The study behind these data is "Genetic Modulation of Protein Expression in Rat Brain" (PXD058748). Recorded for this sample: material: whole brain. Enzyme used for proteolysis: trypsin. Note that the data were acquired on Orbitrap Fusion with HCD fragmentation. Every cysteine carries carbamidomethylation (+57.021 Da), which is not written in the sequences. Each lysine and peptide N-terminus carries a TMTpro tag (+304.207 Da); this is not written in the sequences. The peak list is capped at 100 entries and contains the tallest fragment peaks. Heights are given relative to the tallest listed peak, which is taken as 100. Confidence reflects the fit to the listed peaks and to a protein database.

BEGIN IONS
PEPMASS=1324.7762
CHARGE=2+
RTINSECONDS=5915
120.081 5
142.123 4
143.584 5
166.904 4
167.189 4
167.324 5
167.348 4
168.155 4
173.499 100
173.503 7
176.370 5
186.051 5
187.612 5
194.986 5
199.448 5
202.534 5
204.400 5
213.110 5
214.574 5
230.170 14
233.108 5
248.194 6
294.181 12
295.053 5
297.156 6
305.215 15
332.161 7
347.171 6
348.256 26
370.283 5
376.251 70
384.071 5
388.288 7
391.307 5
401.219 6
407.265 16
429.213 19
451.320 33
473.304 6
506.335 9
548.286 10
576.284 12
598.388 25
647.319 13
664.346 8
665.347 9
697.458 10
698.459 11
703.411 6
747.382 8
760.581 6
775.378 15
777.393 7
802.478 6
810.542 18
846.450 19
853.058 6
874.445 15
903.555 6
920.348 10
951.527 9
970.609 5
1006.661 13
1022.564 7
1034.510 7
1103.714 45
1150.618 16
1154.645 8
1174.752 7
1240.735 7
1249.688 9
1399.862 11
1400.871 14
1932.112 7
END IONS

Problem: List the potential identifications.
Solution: APPSFFAQVPQAPPVLVFK 99%

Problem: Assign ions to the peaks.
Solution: {"immonium F": 120.08, "PPV internal": 294.18, "PQA internal": 297.16, "cleaved tag": 305.22, "PSF internal": 332.16, "FAQ internal": 347.17, "a1": 348.26, "b1": 376.25, "PPVL internal": 407.27, "PPSF internal": 429.21, "y1": 451.32, "b2": 473.30, "PPVLV internal": 506.34, "PPSFF internal": 576.28, "y2": 598.39, "PPSFFA internal": 647.32, "y3": 697.46, "y4": 810.54, "b6": 951.53, "y6": 1006.66, "b7": 1022.56, "y7": 1103.71, "b8": 1150.62, "y8": 1174.75, "b9": 1249.69, "y10": 1399.86, "y10 isotope": 1400.87}

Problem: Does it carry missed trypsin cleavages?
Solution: None were missed.

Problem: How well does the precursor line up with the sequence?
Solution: The calculated value is m/z 1324.7766, and the resulting error is -0.3 ppm.

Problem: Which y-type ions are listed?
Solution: y1, y2, y3, y4, y6, y7, y8 and y10.

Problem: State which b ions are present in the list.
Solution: b1, b2, b6, b7, b8 and b9.